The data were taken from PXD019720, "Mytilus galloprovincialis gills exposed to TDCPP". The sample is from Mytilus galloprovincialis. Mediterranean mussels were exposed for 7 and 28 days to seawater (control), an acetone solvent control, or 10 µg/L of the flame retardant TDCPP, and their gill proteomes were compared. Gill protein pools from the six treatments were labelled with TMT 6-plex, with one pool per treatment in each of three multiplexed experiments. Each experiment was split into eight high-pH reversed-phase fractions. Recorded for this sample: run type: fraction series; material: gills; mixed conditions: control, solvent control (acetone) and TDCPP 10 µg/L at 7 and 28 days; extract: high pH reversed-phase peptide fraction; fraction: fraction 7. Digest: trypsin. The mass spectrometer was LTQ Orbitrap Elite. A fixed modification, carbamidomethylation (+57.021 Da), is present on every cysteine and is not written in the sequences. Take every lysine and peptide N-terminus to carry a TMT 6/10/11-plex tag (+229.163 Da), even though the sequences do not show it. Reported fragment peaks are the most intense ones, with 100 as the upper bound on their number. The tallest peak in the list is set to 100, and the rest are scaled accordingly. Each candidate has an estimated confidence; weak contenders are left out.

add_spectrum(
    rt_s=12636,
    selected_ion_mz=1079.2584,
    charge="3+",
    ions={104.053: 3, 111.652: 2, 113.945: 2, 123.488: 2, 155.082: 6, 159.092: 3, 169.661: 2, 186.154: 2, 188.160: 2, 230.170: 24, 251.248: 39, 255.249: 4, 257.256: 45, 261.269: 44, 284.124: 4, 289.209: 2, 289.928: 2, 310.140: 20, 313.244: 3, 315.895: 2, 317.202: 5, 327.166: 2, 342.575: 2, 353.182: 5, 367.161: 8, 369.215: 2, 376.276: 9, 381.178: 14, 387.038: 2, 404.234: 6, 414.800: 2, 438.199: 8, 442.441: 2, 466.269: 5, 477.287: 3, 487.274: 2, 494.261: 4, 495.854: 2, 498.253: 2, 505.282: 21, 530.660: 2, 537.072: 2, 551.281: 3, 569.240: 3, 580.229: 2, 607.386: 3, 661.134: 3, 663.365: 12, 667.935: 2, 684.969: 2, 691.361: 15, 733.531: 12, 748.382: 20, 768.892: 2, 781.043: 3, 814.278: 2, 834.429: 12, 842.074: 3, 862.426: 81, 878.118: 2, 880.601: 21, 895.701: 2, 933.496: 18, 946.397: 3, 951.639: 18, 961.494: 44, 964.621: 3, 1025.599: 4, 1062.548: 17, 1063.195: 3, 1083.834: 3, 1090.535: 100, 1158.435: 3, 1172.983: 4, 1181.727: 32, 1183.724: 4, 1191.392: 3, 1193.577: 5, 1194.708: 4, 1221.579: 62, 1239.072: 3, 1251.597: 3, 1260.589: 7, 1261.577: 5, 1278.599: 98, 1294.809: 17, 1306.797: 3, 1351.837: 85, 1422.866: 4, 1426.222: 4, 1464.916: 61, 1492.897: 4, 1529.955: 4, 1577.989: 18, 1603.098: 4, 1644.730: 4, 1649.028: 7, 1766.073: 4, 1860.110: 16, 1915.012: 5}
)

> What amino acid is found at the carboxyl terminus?
K = lysine.

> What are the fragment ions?
376.276: y1 | 733.531: y2 | 880.601: y3 | 951.639: y4 | 1181.727: y6 | 1294.809: y7 | 1351.837: y8 | 1464.916: y9 | 1577.989: y10 | 1649.028: y11 | 317.202: b1 | 404.234: b2 | 505.282: b3 | 691.361: b4 | 748.382: b5 | 862.426: b6 | 961.494: b7 | 1090.535: b8 | 1221.579: b9 | 1278.599: b10 | 487.274: b3-H2O | 1260.589: b10-H2O | 1261.577: b10-NH3 | 289.209: a1 | 477.287: a3 | 663.365: a4 | 834.429: a6 | 933.496: a7 | 1062.548: a8 | 1193.577: a9 | 155.082: internal-GP | 284.124: internal-PDA | 310.140: internal-PPD | 367.161: internal-GPPD | 381.178: internal-PPDA | 494.261: internal-PPDAI | 104.053: imm(M) | 159.092: imm(W) | 230.170: whole tag

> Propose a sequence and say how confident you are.
SSTWGNVEMGPPDAILGLTEAFKK - very strong

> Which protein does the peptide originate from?
Aspartate aminotransferase (MGAL_10B071831, A0A8B6G9A0), residues 28 to 51.

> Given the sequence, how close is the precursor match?
A theoretical m/z of 1079.2595 puts the error at -1.0 ppm.